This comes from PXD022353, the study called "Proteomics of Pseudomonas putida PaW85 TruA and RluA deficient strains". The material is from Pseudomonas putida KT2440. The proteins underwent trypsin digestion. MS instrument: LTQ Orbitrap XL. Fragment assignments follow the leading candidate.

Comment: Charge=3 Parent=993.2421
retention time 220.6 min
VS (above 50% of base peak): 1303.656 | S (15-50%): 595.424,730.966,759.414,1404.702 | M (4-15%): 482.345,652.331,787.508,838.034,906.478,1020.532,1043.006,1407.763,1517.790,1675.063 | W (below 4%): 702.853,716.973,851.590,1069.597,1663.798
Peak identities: {"y7+": 759.414, "y8+": 906.478, "y9+": 1020.532, "y11+": 1303.656, "y11++": 652.331, "y12+": 1404.702, "y12++": 702.853, "y13+": 1517.790, "b4+": 482.345, "b5+": 595.424, "b7+": 851.590, "b14++": 730.966, "b15++": 787.508, "b16+": 1675.063, "b16++": 838.034}
Assignment: RLIVIKQPIGVTAAITPWNFPAAMITR (0.90)
Chemical formula: C139H229N37O33S
Calculated mass: 2976.7099 Da
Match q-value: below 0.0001
From protein: Glutarate-semialdehyde dehydrogenase (davD, Q88RC0)
Taxon: Pseudomonas putida
Neutral mass: 2976.704 Da